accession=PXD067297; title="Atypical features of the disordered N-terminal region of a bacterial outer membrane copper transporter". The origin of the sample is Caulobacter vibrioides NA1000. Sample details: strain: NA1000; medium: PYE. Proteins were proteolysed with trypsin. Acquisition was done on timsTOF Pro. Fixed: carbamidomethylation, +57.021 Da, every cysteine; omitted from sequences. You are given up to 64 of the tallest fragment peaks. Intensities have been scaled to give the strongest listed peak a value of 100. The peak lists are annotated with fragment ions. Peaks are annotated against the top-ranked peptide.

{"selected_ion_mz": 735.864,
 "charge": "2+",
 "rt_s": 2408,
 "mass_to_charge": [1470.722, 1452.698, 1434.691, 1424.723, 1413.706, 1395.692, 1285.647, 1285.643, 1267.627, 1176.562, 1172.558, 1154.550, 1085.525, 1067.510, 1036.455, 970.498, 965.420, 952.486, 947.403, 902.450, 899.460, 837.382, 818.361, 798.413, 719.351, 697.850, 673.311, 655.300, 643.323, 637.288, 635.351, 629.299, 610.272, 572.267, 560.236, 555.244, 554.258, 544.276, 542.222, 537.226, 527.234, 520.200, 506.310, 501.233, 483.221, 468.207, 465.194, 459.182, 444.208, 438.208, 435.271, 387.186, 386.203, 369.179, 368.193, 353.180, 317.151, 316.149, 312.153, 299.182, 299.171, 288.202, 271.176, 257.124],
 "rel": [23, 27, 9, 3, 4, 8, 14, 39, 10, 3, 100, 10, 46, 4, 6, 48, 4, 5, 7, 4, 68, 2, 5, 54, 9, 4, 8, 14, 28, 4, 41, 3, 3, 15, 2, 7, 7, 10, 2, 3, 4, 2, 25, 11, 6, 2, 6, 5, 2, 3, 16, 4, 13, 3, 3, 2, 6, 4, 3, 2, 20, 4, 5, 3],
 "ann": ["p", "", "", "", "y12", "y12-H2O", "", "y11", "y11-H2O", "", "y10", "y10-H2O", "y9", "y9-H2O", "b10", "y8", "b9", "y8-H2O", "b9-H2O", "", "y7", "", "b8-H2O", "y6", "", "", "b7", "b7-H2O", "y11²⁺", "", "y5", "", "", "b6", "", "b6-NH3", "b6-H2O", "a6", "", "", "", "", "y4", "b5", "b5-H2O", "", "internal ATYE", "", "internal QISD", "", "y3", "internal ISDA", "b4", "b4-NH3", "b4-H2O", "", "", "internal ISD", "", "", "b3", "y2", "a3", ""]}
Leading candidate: GQISDATYEAFLR (99%)
Modified residues: none | Monoisotopic mass: 1469.7151 Da | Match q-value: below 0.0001 | Protein match: 5-methyltetrahydropteroyltriglutamate--homocysteine methyltransferase (metE, Q9AAW1) | Protein positions: 474-486 | Species: Caulobacter vibrioides | Residues the ladder does not order: L12-R13